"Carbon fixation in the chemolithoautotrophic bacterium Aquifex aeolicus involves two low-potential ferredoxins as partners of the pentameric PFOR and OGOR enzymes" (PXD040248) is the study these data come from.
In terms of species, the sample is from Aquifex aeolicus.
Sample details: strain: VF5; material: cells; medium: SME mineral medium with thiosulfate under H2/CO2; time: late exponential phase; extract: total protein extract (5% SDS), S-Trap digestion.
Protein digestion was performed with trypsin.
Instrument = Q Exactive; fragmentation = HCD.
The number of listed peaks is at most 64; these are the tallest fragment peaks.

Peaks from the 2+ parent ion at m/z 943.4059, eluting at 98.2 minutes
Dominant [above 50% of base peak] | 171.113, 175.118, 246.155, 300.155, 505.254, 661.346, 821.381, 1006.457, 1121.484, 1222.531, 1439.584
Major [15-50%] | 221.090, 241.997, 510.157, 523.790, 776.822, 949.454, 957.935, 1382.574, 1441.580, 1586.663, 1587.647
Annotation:
175.118,y1
246.155,y2
505.254,y4
661.346,y6
821.381,y7
1006.457,y9
1121.484,y10
1222.531,y11
1382.574,y12
1439.584,y13
1586.663,y14
171.113,b2
300.155,b3
Possible peptides: {"GIEFGC(cam)TDGQC(cam)GVC(cam)VAR": "99%"}
Formula: C75H120N24O27S3; Calculated monoisotopic mass: 1884.7917 Da; Cleavages seen: 12 of 16; From protein: Ferredoxin-1 (fdx1, O67065); Residues: 29-45; Species: Aquifex aeolicus; Order taken from the database: G1-I2, G9-Q10, G12-V13, C14-V15